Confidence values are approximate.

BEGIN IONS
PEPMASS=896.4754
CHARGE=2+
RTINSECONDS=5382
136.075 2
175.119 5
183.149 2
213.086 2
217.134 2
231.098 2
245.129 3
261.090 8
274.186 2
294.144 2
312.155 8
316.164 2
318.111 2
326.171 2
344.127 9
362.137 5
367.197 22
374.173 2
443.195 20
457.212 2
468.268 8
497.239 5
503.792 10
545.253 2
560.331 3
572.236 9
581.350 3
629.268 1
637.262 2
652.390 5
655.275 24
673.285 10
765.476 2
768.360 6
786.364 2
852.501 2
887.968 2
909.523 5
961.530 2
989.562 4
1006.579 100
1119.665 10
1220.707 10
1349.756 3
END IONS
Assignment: [-17.0265]-QSLMETLPGSLAIGHVR - 99%
Mods: cyclisation to pyroglutamate on the N-terminus; Elemental formula: C78H130N22O24S; Precursor mass error: +0.7 ppm; Bond coverage: 13 of 16; Protein match: Amidophosphoribosyltransferase (purF, A1B911); Location: 76-92; Taxon: Paracoccus denitrificans; Precursor neutral mass: 1790.936 Da; Order not shown by the fragments: Q1-L3, G14-H15
Peak annotations: y10 1006.579, b6-H2O 655.275, b4 443.195, y10 2+ 503.792, y12 1220.707, y11 1119.665, b6 673.285, internal MET-H2O 344.127, b5 572.236, y4 468.268, b3 312.155, internal ME 261.090, b7-H2O 768.360, y9 909.523, y6 652.390, internal MET 362.137, y1 175.119, y10-NH3 989.562, y13 1349.756, y11 2+ 560.331, y5 581.350, internal ET-H2O 213.086, internal ET 231.098, b3-H2O 294.144, b7 786.364, y8 852.501, prec-NH3 2+ 887.968, y2 274.186, y7 765.476, internal LME 374.173

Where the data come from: Sampled organism(s): Paracoccus denitrificans SD1. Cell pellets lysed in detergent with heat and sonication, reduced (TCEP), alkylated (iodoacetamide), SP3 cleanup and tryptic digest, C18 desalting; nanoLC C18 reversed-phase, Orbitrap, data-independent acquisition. Peptides were produced with trypsin as the protease. Measured on Orbitrap Exploris 480 (HCD).